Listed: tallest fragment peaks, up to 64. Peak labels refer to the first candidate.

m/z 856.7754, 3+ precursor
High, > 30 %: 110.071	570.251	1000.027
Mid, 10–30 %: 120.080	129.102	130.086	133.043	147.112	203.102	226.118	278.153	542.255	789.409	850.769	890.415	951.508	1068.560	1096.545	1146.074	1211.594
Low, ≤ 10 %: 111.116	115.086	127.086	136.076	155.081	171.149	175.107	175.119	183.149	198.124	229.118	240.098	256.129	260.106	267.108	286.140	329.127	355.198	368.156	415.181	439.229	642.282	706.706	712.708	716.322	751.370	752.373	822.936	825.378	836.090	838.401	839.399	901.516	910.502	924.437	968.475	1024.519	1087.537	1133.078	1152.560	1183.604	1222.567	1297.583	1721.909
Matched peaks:
147.112 → y(1) +K
278.153 → y(2) +M
901.516 → y(9)
822.936 → y(15)^2
951.508 → y(18)^2 +SAV
1000.027 → y(19)^2 +P
1068.560 → y(20)^2 +H
1133.078 → y(21)^2 +E
1183.604 → y(22)^2 +T
789.409 → y(22)^3
203.102 → b(2) +TT
570.251 → b(5) +TEH
825.378 → b(8) +PSA
924.437 → b(9) +V
1152.560 → b(11) +VE
1024.519 → b(19)^2
1096.545 → b(21)^2 +GS
1146.074 → b(22)^2 +V
1211.594 → b(23)^2 +M
129.102 → y(1)-H2O
130.086 → y(1)-NH3
286.140 → b(3)-H2O
415.181 → b(4)-H2O
1087.537 → b(21)-H2O^2
175.107 → a(2)
542.255 → a(5)
850.769 → prec-H2O^3
127.086 → PG-CO internal
155.081 → PG internal
229.118 → VE internal
256.129 → PSA internal
267.108 → EH internal
355.198 → PSAV internal
368.156 → TEH internal
110.071 → Imm-H
Proposed sequence: TTTEHPSAVVEETERPGIIGSVMK
Certainty: fairly high, 90%
PTMs: none; Formula: C109H182N30O39S; Precursor error: +5.5 ppm; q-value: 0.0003

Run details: Sample conditions: organism: Brassica napus; material: rapeseed protein isolate; extract: alkaline extraction, acid precipitation, soluble at pH 7.2, ultrafiltration 3 kDa. Peptides were generated by digestion with trypsin. Acquisition: HCD on Orbitrap Exploris 480.